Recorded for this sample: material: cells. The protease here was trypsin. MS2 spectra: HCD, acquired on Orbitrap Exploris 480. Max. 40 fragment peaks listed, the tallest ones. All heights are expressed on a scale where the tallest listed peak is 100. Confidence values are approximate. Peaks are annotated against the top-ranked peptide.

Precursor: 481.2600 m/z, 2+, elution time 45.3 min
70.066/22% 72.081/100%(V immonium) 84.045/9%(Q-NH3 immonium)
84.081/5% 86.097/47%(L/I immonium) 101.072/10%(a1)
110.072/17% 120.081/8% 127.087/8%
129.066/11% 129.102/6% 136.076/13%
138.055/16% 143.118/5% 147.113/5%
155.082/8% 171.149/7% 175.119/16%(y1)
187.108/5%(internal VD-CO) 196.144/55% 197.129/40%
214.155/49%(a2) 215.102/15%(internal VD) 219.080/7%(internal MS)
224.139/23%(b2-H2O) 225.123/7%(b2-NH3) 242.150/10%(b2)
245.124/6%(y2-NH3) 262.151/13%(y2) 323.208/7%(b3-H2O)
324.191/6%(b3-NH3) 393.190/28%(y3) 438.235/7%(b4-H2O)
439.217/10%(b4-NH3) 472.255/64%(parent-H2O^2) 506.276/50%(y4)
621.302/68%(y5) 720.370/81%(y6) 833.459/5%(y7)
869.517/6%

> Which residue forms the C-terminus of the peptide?
Arginine, R.

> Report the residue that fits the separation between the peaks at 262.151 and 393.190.
Taking the difference yields 131.039, in agreement with methionine (M), residue mass 131.040.

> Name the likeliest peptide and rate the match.
QIVDLMSR, 99%

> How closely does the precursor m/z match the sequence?
The calculated m/z comes out at 481.2604, for an error of -0.8 ppm.

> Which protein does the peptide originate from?
2-oxoglutarate dehydrogenase E1 component (Pden_0555, A1AZH3), residues 189 to 196.

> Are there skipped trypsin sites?
No missed sites.

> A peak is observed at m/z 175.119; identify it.
The peak at m/z 175.119 comes from y1, that is, the last residue (R), charge 1+.